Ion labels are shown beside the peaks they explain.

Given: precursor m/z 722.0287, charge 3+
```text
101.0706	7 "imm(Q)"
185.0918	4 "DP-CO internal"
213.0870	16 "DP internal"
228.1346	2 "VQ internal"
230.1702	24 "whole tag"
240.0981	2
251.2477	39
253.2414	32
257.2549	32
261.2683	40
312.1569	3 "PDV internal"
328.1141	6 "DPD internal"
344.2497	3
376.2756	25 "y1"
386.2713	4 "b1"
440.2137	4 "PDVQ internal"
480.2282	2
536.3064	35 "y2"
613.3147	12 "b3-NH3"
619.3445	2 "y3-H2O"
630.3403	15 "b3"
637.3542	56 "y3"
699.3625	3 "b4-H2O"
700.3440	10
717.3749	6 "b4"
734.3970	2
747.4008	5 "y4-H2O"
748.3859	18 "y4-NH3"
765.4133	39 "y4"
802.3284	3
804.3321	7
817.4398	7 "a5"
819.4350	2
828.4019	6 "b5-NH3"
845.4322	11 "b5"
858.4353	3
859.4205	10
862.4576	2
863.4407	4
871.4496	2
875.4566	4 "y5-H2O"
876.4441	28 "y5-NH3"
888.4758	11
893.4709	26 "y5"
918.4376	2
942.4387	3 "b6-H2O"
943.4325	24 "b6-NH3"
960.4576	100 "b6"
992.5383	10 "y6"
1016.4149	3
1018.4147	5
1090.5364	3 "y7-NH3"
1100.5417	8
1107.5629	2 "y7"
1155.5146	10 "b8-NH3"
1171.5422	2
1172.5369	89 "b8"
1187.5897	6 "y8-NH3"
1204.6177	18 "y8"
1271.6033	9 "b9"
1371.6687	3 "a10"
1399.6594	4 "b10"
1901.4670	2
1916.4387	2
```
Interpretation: (tmt)-REDSQDPDVQQTC(cam)K(tmt) [firm, 99%]
Mods: a TMT 6/10/11-plex tag on the N-terminus, carbamidomethylation on C13 and a TMT 6/10/11-plex tag on K14 | Chemical formula: C82[13C]8H148N24[15N]2O33S | Error: +0.5 ppm | Protein's organism: Mytilus galloprovincialis

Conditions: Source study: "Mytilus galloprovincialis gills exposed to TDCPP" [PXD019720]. Biological source: Mytilus galloprovincialis. Experimental condition: run type: fraction series; material: gills; mixed conditions: control, solvent control (acetone) and TDCPP 10 µg/L at 7 and 28 days; extract: high pH reversed-phase peptide fraction; fraction: fraction 1. Cleavage enzyme: trypsin. Spectra from LTQ Orbitrap Elite.